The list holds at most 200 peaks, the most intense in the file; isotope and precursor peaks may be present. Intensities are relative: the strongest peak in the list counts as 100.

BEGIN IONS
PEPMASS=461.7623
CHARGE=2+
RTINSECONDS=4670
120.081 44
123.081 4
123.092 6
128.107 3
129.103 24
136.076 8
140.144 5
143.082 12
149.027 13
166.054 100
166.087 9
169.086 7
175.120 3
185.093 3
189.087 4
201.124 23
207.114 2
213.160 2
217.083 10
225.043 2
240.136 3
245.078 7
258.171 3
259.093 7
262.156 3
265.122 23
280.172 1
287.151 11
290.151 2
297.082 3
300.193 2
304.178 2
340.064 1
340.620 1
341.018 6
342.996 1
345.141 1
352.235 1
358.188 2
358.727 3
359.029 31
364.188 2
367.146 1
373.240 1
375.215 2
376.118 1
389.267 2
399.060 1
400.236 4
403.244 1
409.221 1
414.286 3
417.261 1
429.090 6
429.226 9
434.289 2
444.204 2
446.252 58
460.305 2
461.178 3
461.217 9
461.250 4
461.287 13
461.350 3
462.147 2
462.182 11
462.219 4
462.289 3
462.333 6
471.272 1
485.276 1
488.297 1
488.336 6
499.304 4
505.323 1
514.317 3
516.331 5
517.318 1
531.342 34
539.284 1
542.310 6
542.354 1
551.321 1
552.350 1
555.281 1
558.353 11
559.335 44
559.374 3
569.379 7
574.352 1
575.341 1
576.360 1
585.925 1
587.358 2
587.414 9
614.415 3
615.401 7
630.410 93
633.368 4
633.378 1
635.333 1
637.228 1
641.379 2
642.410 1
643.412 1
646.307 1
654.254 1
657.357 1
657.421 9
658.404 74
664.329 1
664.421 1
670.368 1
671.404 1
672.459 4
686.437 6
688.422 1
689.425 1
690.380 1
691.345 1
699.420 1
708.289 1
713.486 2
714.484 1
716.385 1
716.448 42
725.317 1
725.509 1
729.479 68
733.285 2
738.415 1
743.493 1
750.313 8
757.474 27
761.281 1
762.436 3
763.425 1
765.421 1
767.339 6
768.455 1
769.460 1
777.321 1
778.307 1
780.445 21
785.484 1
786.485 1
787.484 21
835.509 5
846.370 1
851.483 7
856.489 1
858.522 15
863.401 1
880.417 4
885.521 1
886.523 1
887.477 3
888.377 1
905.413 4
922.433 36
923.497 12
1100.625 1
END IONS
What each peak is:
mz,ion
166.054,y1 +M(+15.99)
265.122,y2 +V
364.188,y3 +V
633.378,y5 +RI
780.445,y6 +F
851.483,y7 +A
143.082,b2 +AA
290.151,b3 +F
446.252,b4 +R
559.335,b5 +I
280.172,b5^2+
658.404,b6 +V
757.474,b7 +V
201.124,y2-64
300.193,y3-64
569.379,y5-64
716.448,y6-64
763.425,y6-17
787.484,y7-64
429.226,b4-17
542.310,b5-17
641.379,b6-17
262.156,a3
531.342,a5
630.410,a6
729.479,a7
375.215,AFR internal
417.261,FRI internal
488.297,AFRI internal
516.331,FRIV internal
120.081,imm(F)
Ranked matches:
* AAFRIVVM(+15.99) (0.99)
Calculated mass: 921.5106 Da
Error: -0.6 ppm
Explained intensity: 61%
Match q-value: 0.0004
Protein's organism: Homo sapiens

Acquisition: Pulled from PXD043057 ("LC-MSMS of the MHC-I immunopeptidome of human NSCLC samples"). The specimen is from Homo sapiens. Conditions of this sample: material: lung tumor tissue; clinical group: non-small cell lung carcinoma; extract: MHC class I immunoprecipitation (W6/32), eluted peptides. The analysis was done without digesting the sample with a protease. The instrument was orbitrap.